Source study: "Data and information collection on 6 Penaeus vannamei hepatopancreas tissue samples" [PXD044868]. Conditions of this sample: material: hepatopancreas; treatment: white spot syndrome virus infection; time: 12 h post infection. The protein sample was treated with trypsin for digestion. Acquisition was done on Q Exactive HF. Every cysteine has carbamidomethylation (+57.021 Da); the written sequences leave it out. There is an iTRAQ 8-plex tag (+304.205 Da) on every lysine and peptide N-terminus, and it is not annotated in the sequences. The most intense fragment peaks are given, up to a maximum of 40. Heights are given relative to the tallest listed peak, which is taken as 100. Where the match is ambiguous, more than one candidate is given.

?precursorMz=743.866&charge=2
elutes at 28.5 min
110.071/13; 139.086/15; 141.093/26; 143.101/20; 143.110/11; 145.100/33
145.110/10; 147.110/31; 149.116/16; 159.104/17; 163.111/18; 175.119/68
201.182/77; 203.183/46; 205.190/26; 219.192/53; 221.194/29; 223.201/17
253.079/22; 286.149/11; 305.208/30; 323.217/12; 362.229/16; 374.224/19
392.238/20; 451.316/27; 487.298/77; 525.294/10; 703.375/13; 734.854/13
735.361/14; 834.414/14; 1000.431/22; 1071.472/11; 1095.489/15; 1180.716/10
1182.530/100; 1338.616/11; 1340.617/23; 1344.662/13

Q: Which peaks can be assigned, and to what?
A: 175.12 [y1 +R]; 487.30 [y4 +ALQ]; 703.38 [y6 +TD]; 834.41 [y7 +M]; 1095.49 [y9 +CT]; 1000.43 [b6]; 1071.47 [b7 +A]; 286.15 [y2-NH3]; 734.85 [p-H2O++]; 735.36 [p-NH3++]

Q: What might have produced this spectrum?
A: SCTMTDALQR (confident, 99%)

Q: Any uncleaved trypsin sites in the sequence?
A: No missed cleavages.

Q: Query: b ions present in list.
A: b6 and b7.

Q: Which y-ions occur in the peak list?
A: y1, y4, y6, y7 and y9.